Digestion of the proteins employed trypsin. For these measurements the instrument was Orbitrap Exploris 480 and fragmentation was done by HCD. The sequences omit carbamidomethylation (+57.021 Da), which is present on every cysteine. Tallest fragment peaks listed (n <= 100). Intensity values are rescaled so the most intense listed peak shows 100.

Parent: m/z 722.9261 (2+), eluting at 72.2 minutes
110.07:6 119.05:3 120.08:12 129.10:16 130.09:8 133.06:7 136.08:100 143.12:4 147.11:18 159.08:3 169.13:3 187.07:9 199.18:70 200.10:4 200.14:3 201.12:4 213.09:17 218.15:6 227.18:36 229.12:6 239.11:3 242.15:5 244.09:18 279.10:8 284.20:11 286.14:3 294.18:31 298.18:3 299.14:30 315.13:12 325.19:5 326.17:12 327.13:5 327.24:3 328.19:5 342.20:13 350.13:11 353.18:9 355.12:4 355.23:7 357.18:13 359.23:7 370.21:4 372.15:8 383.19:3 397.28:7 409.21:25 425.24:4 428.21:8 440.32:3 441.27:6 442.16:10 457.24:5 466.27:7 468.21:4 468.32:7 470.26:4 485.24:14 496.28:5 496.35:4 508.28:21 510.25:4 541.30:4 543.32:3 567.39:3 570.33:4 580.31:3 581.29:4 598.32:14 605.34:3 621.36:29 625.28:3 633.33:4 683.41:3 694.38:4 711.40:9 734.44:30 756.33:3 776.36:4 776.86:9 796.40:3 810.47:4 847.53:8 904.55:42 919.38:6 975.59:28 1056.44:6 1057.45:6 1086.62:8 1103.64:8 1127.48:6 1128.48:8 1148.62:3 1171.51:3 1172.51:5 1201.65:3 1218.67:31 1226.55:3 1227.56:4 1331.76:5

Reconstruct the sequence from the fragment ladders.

Precursor m/z 722.9261, charge 2+, neutral mass 1443.838 Da.

y ions, from the C-terminus, starting at water plus a proton (19.018):
y1 147.11: +128.09 = K
y2 294.18: +147.07 = F
y3 409.21: +115.03 = D
y4 508.28: +99.07 = V
y5 621.36: +113.08 = L/I
y6 734.44: +113.08 = L/I
y7 847.53: +113.09 = L/I
y8 904.55: +57.02 = G
y9 975.59: +71.04 = A
y10 1103.64: +128.05 = Q
y11 1218.67: +115.03 = D
y12 1331.76: +113.09 = L/I
How far from the last y ion to MH+? 113.08 = L/I

b series read N-terminus first; origin at a proton (1.007):
b2 227.18: +226.17 = perhaps L/I + L/I
b3 342.20: +115.02 = D
b4 470.26: +128.06 = Q
b5 541.30: +71.04 = A
b6 598.32: +57.02 = G
b7 711.40: +113.08 = L/I

Answer: the peptide is ILDQAGIILVDFK, with calculated mass 1443.834 Da. These steps cannot tell L from I.

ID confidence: almost certain
Annotated peaks: 199.18 = a2 | 904.55 = y8 | 227.18 = b2 | 1218.67 = y11 | 294.18 = y2 | 734.44 = y6 | 621.36 = y5 | 975.59 = y9 | 409.21 = y3 | 508.28 = y4 | 244.09 = int(DQ) | 147.11 = y1 | 129.10 = y1-H2O | 598.32 = b6 | 342.20 = b3 | 357.18 = int(LDQ) | 120.08 = imm. F | 315.13 = int(DQA) | 284.20 = int(GII) | 711.40 = b7 | 1086.62 = y10-NH3 | 372.15 = int(DQAG) | 428.21 = int(LDQA) | 1103.64 = y10 | 847.53 = y7 | 130.09 = y1-NH3 | 355.23 = int(AGII) | 397.28 = int(GIIL) | 229.12 = int(LD) | 441.27 = int(ILVD) | 242.15 = int(AGI) | 1331.76 = y12 | 328.19 = int(LVD) | 581.29 = b6-NH3 | 470.26 = b4 | 570.33 = a6 | 200.10 = int(QA) | 541.30 = b5 | 201.12 = int(LD-CO) | 370.21 = int(QAGI) | 580.31 = b6-H2O | 1201.65 = y11-NH3 | 683.41 = a7 | 543.32 = y10-H2O²⁺
Probably mixed in: YYDAVPDIVAHYMDEYAK, charge 3, m/z 721.66; its peaks: 218.15 = y2 | 327.13 = b2 | 442.16 = b3 | 510.25 = y4 | 625.28 = y5 | 756.33 = y6 | 919.38 = y7 | 1056.44 = y8 | 1127.48 = y9 | 1226.55 = y10